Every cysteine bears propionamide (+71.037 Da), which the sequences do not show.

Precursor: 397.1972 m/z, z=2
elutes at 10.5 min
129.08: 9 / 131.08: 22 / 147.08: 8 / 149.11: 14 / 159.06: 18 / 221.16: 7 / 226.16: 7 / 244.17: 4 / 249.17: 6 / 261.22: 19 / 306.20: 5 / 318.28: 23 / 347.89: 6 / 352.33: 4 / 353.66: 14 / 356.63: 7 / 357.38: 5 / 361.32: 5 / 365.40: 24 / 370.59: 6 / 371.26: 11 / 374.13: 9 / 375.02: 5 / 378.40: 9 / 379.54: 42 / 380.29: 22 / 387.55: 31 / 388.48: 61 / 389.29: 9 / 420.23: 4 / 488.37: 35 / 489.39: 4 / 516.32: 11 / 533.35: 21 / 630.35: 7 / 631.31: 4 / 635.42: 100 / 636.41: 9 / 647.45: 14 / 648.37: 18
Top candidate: SAM[Oxidation]NLNK (confidence 0.99)
Modifications: oxidation on M3; Molecular formula: C31H56N10O12S; Calculated monoisotopic mass: 792.3800 Da; Backbone bonds with an ion: 6 of 6; From protein: Bifunctional protein (CD630_34970, Q180Z6); Species: Clostridioides difficile; Neutral mass: 792.380 Da; Order not shown by the fragments: none
What each peak is:
129.08: y1-H2O
131.08: a2
147.08: y1
159.06: b2
244.17: y2-NH3
261.22: y2
306.20: b3
318.28: y5^2
353.66: y6^2
374.13: y3
388.48: precursor-H2O^2
420.23: b4
488.37: y4
489.39: y4+i
516.32: b5-NH3
533.35: b5
630.35: b6-NH3
635.42: y5
636.41: y5+i
647.45: b6

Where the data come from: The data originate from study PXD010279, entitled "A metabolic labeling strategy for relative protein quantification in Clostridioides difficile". Organism: Clostridioides difficile 630. Cytosolic protein from sonicated cells, 14N sample mixed 1:1 with 15N heavy standard, SDS-PAGE with 10 gel slices, in-gel trypsin digestion, iRT peptides; nanoLC C18 80 min gradient, LTQ Orbitrap Velos Pro, top-20 DDA. Experimental condition: strain: 630Δerm; material: cells; extract: cytosolic protein fraction; medium: brain heart infusion (BHI) complex medium; time: late exponential phase; internal standard: 15N-labelled cells grown on 15N-CDCM. Cleaved with trypsin. Acquisition details: instrument LTQ Orbitrap Velos, fragmentation CID. Fragment tolerance: 0.5 m/z.